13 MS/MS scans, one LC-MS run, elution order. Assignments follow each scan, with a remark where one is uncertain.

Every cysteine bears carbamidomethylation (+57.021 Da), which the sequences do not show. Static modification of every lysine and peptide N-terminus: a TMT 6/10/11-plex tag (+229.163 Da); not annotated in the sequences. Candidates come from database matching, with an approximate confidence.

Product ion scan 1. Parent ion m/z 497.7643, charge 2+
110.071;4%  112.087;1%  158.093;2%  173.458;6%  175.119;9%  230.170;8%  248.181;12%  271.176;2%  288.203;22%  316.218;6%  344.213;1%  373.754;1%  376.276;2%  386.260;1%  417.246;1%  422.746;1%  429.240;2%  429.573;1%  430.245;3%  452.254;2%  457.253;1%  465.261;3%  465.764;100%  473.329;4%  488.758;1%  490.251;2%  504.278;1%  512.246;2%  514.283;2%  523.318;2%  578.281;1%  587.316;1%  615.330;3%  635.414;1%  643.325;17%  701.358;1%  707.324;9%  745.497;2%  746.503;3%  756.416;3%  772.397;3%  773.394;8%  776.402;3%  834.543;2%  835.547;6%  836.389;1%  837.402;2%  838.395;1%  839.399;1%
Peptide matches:
1. GGM(+15.99)SELR | about even, 50%
2. GGM(+15.99)SLER | less likely, 25%
Peak annotations, taking the likeliest candidate:
* 112.087 = immonium R-NH3
* 158.093 = y1-NH3
* 175.119 = y1
* 230.170 = cleaved tag
* 271.176 = y2-NH3
* 288.203 = y2
* 316.218 = a2
* 344.213 = b2
* 417.246 = y3
* 465.764 = prec-CH4SO 2+
* 488.758 = prec-H2O 2+
* 504.278 = y4
* 514.283 = b4-CH4SO
* 578.281 = b4
* 587.316 = y5-CH4SO
* 643.325 = b5-CH4SO
* 707.324 = b5

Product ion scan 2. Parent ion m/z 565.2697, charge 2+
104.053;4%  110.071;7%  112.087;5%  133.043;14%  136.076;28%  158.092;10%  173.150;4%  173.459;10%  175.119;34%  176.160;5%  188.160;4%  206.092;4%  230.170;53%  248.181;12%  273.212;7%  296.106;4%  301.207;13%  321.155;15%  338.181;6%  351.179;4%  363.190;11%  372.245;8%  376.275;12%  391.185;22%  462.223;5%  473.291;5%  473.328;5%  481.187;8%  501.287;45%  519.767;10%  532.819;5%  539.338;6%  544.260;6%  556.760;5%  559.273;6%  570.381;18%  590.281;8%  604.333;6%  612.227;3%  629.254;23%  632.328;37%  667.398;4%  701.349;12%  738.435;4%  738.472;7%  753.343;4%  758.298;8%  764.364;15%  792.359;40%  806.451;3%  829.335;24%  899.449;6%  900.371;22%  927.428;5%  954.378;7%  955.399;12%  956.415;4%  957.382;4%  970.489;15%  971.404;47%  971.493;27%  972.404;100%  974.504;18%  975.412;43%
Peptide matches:
1. AAEMCYR | almost certain, 99%
Modifications: only the fixed ones | Elemental formula: C44[13C]4H77N12[15N]O14S2 | Source protein: Superkiller complex protein 3 (SKIC3, Q6PGP7) | Residues the ladder does not order: none
Peak annotations:
* 104.053 = immonium M
* 112.087 = immonium R-NH3
* 133.043 = immonium C(cam)
* 136.076 = immonium Y
* 158.092 = y1-NH3
* 175.119 = y1
* 230.170 = cleaved tag
* 273.212 = a1
* 301.207 = b1
* 321.155 = y2-NH3
* 338.181 = y2
* 372.245 = b2
* 473.291 = a3
* 481.187 = y3-NH3
* 501.287 = b3
* 556.760 = prec-NH3 2+
* 604.333 = a4
* 612.227 = y4-NH3
* 629.254 = y4
* 632.328 = b4
* 758.298 = y5
* 764.364 = a5
* 792.359 = b5
* 829.335 = y6

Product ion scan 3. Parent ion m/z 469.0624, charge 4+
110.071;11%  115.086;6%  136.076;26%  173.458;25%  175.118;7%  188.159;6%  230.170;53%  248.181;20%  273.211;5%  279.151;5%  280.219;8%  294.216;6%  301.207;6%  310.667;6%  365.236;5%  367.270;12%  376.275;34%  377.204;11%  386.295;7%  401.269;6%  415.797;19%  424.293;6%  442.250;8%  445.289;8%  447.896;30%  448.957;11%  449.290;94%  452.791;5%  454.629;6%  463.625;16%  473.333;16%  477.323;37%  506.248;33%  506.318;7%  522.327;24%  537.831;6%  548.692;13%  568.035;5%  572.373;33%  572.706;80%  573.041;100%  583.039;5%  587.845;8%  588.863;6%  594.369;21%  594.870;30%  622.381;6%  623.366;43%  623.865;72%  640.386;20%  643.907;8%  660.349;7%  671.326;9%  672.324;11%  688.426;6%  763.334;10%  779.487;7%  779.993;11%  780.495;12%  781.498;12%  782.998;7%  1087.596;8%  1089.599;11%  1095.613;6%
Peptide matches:
1. KVIEDKPK | highly likely, 90%
Modifications: only the fixed ones | Elemental formula: C75[13C]16H157N15[15N]4O21 | Source protein: Sperm-associated antigen 17 (SPAG17, Q6Q759) | Residues the ladder does not order: E4-D5
Peak annotations:
* 230.170 = cleaved tag
* 294.216 = b1 2+
* 376.275 = y1
* 415.797 = y3 2+
* 473.333 = y2
* 522.327 = b5 2+
* 537.831 = y5 2+
* 594.369 = y6 2+
* 594.870 = y6 2+ M+1
* 643.907 = y7 2+

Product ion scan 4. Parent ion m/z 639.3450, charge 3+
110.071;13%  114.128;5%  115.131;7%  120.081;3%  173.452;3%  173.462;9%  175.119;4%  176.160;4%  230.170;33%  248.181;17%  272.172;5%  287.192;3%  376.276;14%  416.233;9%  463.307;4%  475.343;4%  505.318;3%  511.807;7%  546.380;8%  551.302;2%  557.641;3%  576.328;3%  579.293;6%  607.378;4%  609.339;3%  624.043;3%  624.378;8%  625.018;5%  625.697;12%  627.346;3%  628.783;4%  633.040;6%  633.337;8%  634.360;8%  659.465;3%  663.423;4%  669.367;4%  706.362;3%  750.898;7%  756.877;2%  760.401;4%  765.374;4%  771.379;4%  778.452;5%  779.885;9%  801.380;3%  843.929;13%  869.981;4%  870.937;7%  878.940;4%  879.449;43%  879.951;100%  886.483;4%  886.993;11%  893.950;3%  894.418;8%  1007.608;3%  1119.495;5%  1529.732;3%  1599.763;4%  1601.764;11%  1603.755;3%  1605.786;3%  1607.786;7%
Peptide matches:
1. GEYWECKEK | almost certain, 99%
Modifications: only the fixed ones | Elemental formula: C78[13C]12H137N16[15N]3O24S | Source protein: Oxysterol-binding protein 1 (OSBP, P22059) | Residues the ladder does not order: C6-K7
Peak annotations:
* 230.170 = cleaved tag
* 287.192 = b1
* 376.276 = y1
* 416.233 = b2
* 505.318 = y2
* 511.807 = y4 2+
* 551.302 = a3
* 576.328 = y5 2+
* 579.293 = b3
* 633.337 = prec-H2O 3+
* 669.367 = y6 2+
* 706.362 = b7 2+
* 750.898 = y7 2+
* 765.374 = b4
* 894.418 = b5

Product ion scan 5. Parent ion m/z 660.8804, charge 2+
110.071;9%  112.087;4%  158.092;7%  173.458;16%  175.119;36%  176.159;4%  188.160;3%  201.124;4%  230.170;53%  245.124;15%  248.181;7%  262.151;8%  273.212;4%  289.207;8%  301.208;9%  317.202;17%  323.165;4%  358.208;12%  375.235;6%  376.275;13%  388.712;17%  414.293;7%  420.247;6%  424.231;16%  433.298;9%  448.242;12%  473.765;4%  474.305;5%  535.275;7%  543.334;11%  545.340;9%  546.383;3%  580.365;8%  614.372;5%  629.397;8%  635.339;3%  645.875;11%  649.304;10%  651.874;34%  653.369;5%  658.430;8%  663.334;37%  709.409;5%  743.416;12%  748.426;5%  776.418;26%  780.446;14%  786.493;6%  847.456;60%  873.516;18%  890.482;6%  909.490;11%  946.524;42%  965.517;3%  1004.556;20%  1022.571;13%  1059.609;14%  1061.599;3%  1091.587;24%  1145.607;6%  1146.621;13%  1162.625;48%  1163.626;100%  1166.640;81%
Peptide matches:
1. SMSQLAVLSR | almost certain, 99%
Modifications: only the fixed ones | Elemental formula: C53[13C]4H102N15[15N]O17S | Source protein: Ubiquitin carboxyl-terminal hydrolase 47 (USP47, Q96K76) | Residues the ladder does not order: none
Peak annotations:
* 112.087 = immonium R-NH3
* 158.092 = y1-NH3
* 175.119 = y1
* 201.124 = LS internal
* 230.170 = cleaved tag
* 245.124 = y2-NH3
* 262.151 = y2
* 289.207 = a1
* 317.202 = b1
* 358.208 = y3-NH3
* 375.235 = y3
* 420.247 = a2
* 448.242 = b2
* 474.305 = y4
* 535.275 = b3
* 545.340 = y5
* 635.339 = a4
* 651.874 = prec-H2O 2+
* 658.430 = y6
* 663.334 = b4
* 748.426 = a5
* 776.418 = b5
* 847.456 = b6
* 873.516 = y8
* 946.524 = b7
* 1004.556 = y9
* 1059.609 = b8

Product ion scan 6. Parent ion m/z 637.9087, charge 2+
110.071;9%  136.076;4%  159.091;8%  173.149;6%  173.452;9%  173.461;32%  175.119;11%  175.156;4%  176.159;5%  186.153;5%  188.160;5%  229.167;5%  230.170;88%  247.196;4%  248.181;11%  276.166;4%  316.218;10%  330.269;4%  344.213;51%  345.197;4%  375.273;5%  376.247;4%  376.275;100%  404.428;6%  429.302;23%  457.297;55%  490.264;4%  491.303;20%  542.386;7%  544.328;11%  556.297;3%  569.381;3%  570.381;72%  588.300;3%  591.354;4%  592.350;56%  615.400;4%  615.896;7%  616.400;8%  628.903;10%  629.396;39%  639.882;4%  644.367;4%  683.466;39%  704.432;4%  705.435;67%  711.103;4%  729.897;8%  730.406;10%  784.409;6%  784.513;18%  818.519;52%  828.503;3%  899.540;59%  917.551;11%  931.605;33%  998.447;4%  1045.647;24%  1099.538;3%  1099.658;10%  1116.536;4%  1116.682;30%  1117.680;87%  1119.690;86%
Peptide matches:
1. NLLLTDK | almost certain, 99%
Modifications: only the fixed ones | Elemental formula: C52[13C]8H105N11[15N]2O16 | Source protein: Testis-specific serine kinase substrate (TSKS, Q9UJT2) | Residues the ladder does not order: none
Peak annotations:
* 230.170 = cleaved tag
* 316.218 = a1
* 344.213 = b1
* 376.275 = y1
* 429.302 = a2
* 457.297 = b2
* 491.303 = y2
* 542.386 = a3
* 570.381 = b3
* 592.350 = y3
* 628.903 = prec-H2O 2+
* 629.396 = prec-NH3 2+
* 683.466 = b4
* 705.435 = y4
* 784.513 = b5
* 818.519 = y5
* 899.540 = b6
* 931.605 = y6

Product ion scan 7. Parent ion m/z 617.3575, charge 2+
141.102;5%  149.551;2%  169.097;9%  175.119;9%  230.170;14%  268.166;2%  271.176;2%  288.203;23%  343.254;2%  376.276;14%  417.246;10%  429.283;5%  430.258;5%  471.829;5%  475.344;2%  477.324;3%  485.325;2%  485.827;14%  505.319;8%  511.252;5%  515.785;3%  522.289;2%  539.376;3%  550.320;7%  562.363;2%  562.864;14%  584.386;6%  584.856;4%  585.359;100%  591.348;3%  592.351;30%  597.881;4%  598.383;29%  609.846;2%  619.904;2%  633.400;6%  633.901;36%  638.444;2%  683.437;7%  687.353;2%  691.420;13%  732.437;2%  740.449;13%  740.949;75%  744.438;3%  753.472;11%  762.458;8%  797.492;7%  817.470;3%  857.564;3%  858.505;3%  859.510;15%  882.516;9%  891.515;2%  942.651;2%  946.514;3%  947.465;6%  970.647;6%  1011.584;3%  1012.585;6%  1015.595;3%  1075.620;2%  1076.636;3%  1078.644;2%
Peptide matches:
1. M(+15.99)LLVDELR | almost certain, 99%
Modifications: oxidation on M1 | Elemental formula: C51[13C]4H97N12[15N]O16S | Source protein: ADP-ribosylation factor 4 (ARF4, P18085) | Residues the ladder does not order: M1-D5
Peak annotations:
* 175.119 = y1
* 230.170 = cleaved tag
* 271.176 = y2-NH3
* 288.203 = y2
* 417.246 = y3
* 539.376 = b3-CH4SO
* 585.359 = b3-H2O
* 638.444 = b4-CH4SO
* 753.472 = b5-CH4SO
* 817.470 = b5
* 882.516 = b6-CH4SO
* 946.514 = b6

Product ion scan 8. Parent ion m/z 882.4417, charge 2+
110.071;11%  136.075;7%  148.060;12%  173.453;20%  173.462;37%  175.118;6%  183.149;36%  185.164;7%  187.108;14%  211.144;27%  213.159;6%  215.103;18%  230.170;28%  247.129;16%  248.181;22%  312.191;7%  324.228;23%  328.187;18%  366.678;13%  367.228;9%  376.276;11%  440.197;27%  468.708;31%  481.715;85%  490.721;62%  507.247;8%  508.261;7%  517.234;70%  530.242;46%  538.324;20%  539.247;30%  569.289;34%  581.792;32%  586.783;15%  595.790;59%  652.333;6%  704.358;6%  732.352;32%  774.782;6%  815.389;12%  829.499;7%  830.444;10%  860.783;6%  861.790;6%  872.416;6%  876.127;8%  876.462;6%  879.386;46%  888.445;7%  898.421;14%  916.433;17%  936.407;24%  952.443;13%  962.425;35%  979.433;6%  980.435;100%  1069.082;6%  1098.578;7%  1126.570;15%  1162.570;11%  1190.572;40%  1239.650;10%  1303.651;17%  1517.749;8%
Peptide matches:
1. HSDYM(+15.99)TPLLVDVE | almost certain, 99%
Modifications: oxidation on M5 | Elemental formula: C75[13C]4H123N16[15N]O26S | Source protein: Ciliary microtubule associated protein 1A (CIMAP1A, Q96PU9) | Residues the ladder does not order: S2-D3, V10-D11
Peak annotations:
* 110.071 = immonium H
* 136.075 = immonium Y
* 148.060 = y1
* 183.149 = PL-CO internal
* 185.164 = LV-CO internal
* 187.108 = VD-CO internal
* 211.144 = PL internal
* 213.159 = LV internal
* 215.103 = VD internal
* 230.170 = cleaved tag
* 247.129 = y2
* 312.191 = TPL internal
* 324.228 = PLL internal
* 328.187 = LVD internal
* 367.228 = b1
* 481.715 = b6-H2O 2+
* 490.721 = b6 2+
* 530.242 = b7-H2O 2+
* 538.324 = PLLVD internal
* 539.247 = b7 2+
* 569.289 = b3
* 586.783 = b8-H2O 2+
* 595.790 = b8 2+
* 652.333 = b9 2+
* 704.358 = a4
* 732.352 = b4
* 815.389 = b5-CH4SO
* 879.386 = b5
* 916.433 = b6-CH4SO
* 952.443 = a6
* 962.425 = b6-H2O
* 980.435 = b6
* 1126.570 = b8-CH4SO
* 1162.570 = a8
* 1190.572 = b8
* 1239.650 = b9-CH4SO
* 1303.651 = b9
* 1517.749 = b11

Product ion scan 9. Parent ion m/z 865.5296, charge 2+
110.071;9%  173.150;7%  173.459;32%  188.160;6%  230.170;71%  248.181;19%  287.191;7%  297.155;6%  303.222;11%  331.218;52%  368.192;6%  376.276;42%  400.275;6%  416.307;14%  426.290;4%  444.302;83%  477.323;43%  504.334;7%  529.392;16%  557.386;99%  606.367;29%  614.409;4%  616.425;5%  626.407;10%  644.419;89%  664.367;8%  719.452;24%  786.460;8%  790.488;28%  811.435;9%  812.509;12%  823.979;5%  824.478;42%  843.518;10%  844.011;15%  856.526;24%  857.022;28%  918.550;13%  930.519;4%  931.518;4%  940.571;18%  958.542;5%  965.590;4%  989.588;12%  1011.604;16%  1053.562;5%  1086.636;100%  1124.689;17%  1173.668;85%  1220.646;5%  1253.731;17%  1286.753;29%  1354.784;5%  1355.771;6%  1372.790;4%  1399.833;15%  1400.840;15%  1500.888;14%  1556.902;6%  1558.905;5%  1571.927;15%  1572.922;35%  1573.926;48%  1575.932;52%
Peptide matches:
1. TLISPAQALETK | almost certain, 99%
Modifications: only the fixed ones | Elemental formula: C72[13C]8H138N16[15N]2O23 | Source protein: T-complex protein 11 homolog (TCP11, Q8WWU5) | Residues the ladder does not order: none
Peak annotations:
* 230.170 = cleaved tag
* 297.155 = PAQ internal
* 303.222 = a1
* 331.218 = b1
* 368.192 = PAQA internal
* 376.276 = y1
* 416.307 = a2
* 426.290 = b2-H2O
* 444.302 = b2
* 477.323 = y2
* 529.392 = a3
* 557.386 = b3
* 606.367 = y3
* 616.425 = a4
* 626.407 = b4-H2O
* 644.419 = b4
* 719.452 = y4
* 790.488 = y5
* 812.509 = b6
* 856.526 = prec-H2O 2+
* 857.022 = prec-NH3 2+
* 918.550 = y6
* 940.571 = b7
* 989.588 = y7
* 1011.604 = b8
* 1086.636 = y8
* 1124.689 = b9
* 1173.668 = y9
* 1253.731 = b10
* 1286.753 = y10
* 1354.784 = b11
* 1399.833 = y11
* 1400.840 = y11 M+1

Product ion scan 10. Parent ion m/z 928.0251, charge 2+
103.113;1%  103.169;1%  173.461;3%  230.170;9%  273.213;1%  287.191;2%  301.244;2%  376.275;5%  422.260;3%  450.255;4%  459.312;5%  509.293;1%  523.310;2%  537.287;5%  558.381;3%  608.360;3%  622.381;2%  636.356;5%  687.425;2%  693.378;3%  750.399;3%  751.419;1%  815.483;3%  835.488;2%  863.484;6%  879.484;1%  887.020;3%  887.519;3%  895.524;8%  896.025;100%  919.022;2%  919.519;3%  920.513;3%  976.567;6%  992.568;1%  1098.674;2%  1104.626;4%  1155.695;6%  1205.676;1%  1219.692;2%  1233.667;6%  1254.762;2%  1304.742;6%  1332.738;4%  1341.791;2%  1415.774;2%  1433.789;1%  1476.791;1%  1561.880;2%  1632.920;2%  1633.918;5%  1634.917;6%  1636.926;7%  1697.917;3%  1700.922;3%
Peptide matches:
1. GYSVGGLLQEVM(+15.99)K | almost certain, 99%
Modifications: oxidation on M12 | Elemental formula: C77[13C]8H141N17[15N]2O24S | Source protein: A-kinase anchor protein 4 (AKAP4, Q5JQC9) | Residues the ladder does not order: none
Peak annotations:
* 230.170 = cleaved tag
* 287.191 = b1
* 376.275 = y1
* 422.260 = a2
* 450.255 = b2
* 459.312 = y2-CH4SO
* 509.293 = a3
* 523.310 = y2
* 537.287 = b3
* 558.381 = y3-CH4SO
* 608.360 = a4
* 622.381 = y3
* 636.356 = b4
* 687.425 = y4-CH4SO
* 693.378 = b5
* 750.399 = b6
* 751.419 = y4
* 815.483 = y5-CH4SO
* 835.488 = a7
* 863.484 = b7
* 879.484 = y5
* 896.025 = prec-CH4SO 2+
* 919.022 = prec-H2O 2+
* 919.519 = prec-NH3 2+
* 976.567 = b8
* 992.568 = y6
* 1098.674 = y8-CH4SO
* 1104.626 = b9
* 1155.695 = y9-CH4SO
* 1205.676 = a10
* 1219.692 = y9
* 1233.667 = b10
* 1254.762 = y10-CH4SO
* 1304.742 = a11
* 1332.738 = b11
* 1341.791 = y11-CH4SO
* 1415.774 = b12-CH4SO

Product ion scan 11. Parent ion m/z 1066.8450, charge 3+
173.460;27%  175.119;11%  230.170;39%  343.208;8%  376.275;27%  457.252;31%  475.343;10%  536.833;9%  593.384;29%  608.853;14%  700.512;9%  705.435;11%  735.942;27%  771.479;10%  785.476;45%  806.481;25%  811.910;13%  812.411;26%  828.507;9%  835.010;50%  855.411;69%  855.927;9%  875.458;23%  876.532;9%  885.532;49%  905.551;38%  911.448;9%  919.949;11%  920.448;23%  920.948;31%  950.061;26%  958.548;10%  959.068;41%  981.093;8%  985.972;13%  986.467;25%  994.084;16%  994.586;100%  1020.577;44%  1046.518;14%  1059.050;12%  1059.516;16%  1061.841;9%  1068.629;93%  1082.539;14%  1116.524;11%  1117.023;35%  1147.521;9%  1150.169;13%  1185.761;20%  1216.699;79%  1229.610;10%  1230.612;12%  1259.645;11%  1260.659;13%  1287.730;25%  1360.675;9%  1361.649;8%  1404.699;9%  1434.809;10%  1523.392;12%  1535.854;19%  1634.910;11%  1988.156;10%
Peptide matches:
1. LKPSGMMCGSDSEMFNIPWDNPAR | highly likely, 90%
Modifications: only the fixed ones | Elemental formula: C132[13C]8H218N34[15N]2O41S4 | Source protein: Sperm-associated antigen 17 (SPAG17, Q6Q759) | Residues the ladder does not order: L1-K2, P3-M6, M7-D11, S12-E13, N16-I17, P18-D20, P22-A23
Peak annotations:
* 175.119 = y1
* 230.170 = cleaved tag
* 343.208 = y3
* 457.252 = y4
* 536.833 = b6 2+
* 700.512 = b2
* 811.910 = b11 2+
* 855.411 = y7
* 919.949 = b13 2+
* 920.448 = b13 2+ M+1
* 920.948 = b13 2+ M+2
* 1082.539 = y9
* 1229.610 = y10
* 1230.612 = y10 M+1

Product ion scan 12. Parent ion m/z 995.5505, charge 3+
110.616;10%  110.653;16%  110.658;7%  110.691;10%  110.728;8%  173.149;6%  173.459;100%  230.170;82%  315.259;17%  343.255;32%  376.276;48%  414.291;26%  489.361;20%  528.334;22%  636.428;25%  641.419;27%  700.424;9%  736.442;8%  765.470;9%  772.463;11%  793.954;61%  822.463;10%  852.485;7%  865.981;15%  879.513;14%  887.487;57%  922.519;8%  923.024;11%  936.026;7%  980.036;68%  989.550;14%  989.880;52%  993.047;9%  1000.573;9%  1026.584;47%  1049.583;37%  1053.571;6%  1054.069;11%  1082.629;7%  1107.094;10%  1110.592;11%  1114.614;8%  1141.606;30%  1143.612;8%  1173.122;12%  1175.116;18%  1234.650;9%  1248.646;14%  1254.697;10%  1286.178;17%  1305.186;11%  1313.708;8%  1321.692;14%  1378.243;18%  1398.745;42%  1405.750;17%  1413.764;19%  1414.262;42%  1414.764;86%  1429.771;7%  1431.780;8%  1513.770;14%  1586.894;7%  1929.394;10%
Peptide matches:
1. LANIMDLNKDGSIDFNEFLK | almost certain, 99%
Modifications: only the fixed ones | Elemental formula: C126[13C]12H221N28[15N]3O39S | Source protein: Serine/threonine-protein phosphatase with EF-hands 1 (PPEF1, O14829) | Residues the ladder does not order: none
Peak annotations:
* 230.170 = cleaved tag
* 315.259 = a1
* 343.255 = b1
* 376.276 = y1
* 414.291 = b2
* 489.361 = y2
* 528.334 = b3
* 636.428 = y3
* 641.419 = b4
* 700.424 = DLNK internal
* 736.442 = b9 2+
* 765.470 = y4
* 772.463 = b5
* 793.954 = b10 2+
* 822.463 = b11 2+
* 865.981 = b12 2+
* 879.513 = y5
* 887.487 = b6
* 922.519 = b13 2+
* 923.024 = b13 2+ M+1
* 936.026 = y12 2+
* 980.036 = b14 2+
* 989.550 = prec-H2O 3+
* 989.880 = prec-NH3 3+
* 993.047 = y13 2+
* 1000.573 = b7
* 1026.584 = y6
* 1049.583 = y14 2+
* 1053.571 = b15 2+
* 1054.069 = b15 2+ M+1
* 1107.094 = y15 2+
* 1110.592 = b16 2+
* 1114.614 = b8
* 1141.606 = y7
* 1175.116 = b17 2+
* 1248.646 = b18 2+
* 1254.697 = y8
* 1286.178 = y18 2+
* 1305.186 = b19 2+
* 1321.692 = y19 2+
* 1398.745 = y10
* 1513.770 = y11
* 1586.894 = b10

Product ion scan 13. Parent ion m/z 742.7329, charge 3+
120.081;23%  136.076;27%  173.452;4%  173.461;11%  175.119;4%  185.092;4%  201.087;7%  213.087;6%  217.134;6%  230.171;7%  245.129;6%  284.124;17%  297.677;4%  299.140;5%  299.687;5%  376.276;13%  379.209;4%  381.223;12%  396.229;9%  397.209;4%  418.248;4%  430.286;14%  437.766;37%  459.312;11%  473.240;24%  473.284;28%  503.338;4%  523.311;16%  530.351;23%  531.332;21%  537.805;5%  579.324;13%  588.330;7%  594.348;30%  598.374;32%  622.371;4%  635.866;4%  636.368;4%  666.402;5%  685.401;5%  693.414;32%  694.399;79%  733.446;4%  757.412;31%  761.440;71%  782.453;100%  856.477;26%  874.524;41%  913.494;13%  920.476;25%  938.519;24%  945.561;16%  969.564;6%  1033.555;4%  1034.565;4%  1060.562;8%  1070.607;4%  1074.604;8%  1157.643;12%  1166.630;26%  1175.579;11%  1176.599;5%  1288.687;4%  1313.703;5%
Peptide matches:
1. TSIYPFLDFMPSPQVVR | almost certain, 99%
Modifications: only the fixed ones | Elemental formula: C102[13C]4H161N22[15N]O27S | Source protein: Biotinidase (BTD, P43251) | Residues the ladder does not order: T1-S2, P5-F6, P13-V16
Peak annotations:
* 120.081 = immonium F
* 136.076 = immonium Y
* 175.119 = y1
* 230.171 = cleaved tag
* 299.687 = y5 2+
* 418.248 = b2
* 473.240 = PFLD internal
* 503.338 = a3
* 531.332 = b3
* 598.374 = y5
* 666.402 = a4
* 685.401 = y6
* 694.399 = b4
* 782.453 = y7
* 913.494 = y8
* 938.519 = b6
* 1060.562 = y9
* 1166.630 = b8
* 1175.579 = y10
* 1313.703 = b9

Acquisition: Taxon: Homo sapiens. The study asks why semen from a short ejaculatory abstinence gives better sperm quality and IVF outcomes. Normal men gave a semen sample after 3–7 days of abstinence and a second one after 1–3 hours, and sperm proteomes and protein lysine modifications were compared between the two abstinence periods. Conditions of this sample: material: sperm from semen; clinical group: normal. Protease: trypsin. Spectra were acquired by HCD fragmentation; the instrument was Orbitrap Fusion.